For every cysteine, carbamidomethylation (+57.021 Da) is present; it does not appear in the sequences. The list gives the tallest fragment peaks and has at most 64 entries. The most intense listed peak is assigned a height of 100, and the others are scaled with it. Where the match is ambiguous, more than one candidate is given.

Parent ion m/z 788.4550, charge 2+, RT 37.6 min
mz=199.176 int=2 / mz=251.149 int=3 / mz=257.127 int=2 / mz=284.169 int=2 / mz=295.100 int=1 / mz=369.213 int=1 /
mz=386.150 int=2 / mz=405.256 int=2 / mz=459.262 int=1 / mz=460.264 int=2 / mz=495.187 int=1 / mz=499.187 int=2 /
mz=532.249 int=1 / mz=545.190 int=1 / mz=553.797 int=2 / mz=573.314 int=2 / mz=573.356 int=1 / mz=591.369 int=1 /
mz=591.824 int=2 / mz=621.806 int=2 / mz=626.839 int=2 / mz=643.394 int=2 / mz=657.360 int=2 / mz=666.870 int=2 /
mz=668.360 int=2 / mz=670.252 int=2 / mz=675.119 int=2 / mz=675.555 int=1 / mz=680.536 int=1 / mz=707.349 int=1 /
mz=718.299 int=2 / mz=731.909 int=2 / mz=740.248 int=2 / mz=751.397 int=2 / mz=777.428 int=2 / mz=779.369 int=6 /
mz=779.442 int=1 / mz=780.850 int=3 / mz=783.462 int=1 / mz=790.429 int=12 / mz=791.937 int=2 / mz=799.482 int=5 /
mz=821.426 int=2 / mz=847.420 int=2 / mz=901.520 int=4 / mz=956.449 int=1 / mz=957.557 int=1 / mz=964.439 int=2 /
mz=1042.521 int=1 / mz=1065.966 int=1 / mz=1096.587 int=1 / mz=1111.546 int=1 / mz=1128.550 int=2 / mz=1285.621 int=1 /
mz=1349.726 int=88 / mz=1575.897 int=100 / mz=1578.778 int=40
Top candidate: LIPASHGTGVIAGGAVR
Certainty: 60%
Matched peaks:
459.262 → y5
643.394 → y7
799.482 → y9
957.557 → y11
626.839 → y14(2+)
1349.726 → y15
731.909 → y16(2+)
777.428 → b8
779.442 → parent-H2O(2+)
1575.897 → parent
257.127 → internal AGGA
369.213 → internal IPAS

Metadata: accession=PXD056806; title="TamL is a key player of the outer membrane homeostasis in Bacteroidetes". Source species: Flavobacterium johnsoniae. Sample details: medium: CYE medium. Digestion was done with trypsin. MS used: timsTOF Pro.